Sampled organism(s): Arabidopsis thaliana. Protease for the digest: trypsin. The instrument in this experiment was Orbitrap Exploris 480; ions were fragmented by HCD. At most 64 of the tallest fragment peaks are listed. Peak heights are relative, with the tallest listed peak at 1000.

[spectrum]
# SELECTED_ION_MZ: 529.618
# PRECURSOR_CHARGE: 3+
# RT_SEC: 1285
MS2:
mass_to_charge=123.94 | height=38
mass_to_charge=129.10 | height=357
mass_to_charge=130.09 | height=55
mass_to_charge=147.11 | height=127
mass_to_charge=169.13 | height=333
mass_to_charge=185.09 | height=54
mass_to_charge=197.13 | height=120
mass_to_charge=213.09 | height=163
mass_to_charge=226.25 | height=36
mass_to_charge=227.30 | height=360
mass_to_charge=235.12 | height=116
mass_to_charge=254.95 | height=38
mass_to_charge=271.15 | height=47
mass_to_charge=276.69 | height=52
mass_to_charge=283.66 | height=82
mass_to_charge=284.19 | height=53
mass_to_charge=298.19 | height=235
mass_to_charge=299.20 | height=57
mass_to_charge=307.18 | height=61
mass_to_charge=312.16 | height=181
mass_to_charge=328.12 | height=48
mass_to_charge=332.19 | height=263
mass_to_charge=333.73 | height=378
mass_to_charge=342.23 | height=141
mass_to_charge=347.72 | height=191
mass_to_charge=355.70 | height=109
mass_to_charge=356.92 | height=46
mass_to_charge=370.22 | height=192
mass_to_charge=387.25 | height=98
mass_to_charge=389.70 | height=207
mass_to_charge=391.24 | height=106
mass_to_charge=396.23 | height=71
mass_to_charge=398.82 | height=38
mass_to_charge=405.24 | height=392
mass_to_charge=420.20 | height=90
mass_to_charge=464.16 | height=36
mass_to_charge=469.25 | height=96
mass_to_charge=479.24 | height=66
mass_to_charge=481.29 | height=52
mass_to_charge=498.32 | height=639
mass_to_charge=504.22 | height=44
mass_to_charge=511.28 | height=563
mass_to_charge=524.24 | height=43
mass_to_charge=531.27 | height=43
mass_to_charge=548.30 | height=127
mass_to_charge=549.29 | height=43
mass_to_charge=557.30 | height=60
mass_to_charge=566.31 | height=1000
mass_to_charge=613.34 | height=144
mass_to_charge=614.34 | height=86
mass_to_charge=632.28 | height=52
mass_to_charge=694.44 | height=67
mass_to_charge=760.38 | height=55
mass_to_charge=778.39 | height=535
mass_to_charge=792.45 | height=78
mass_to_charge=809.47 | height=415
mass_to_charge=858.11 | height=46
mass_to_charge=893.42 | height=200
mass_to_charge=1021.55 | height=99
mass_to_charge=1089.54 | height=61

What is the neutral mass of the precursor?
1585.832 Da [(m/z − 1.00728) × 3].

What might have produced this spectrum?
RNVKPVDPDPHGQK (99%)

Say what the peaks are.
147.11 y1 | 332.19 y3 | 469.25 y4 | 566.31 y5 | 283.66 y5^2+ | 778.39 y7 | 389.70 y7^2+ | 893.42 y8 | 1089.54 y10 | 271.15 b2 | 370.22 b3 | 498.32 b4 | 298.19 b5^2+ | 694.44 b6 | 347.72 b6^2+ | 809.47 b7 | 405.24 b7^2+ | 1021.55 b9 | 511.28 b9^2+ | 129.10 y1-18 | 130.09 y1-17 | 760.38 y7-18 | 481.29 b4-17 | 792.45 b7-17 | 396.23 b7-18^2+ | 342.23 a3 | 169.13 int PV-28 | 185.09 int DP-28 | 197.13 int PV | 213.09 int DP | 235.12 int PH | 312.16 int PVD | 328.12 int DPD | 420.20 int PHGQ | 504.22 int PDPHG | 524.24 int PVDPD | 632.28 int PDPHGQ

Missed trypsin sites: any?
The enzyme failed to cut after R1, giving a count of 1.

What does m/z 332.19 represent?
m/z 332.19 is labelled y3, which refers to the last 3 residues (GQK), charge 1+.

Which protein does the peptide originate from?
N-terminal acetyltransferase A complex auxiliary subunit NAA15 (NAA15, Q8VZM1), residues 629 to 642 (other genes whose proteins hold it: 2).

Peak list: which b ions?
b2, b3, b4, b5, b6, b7 and b9.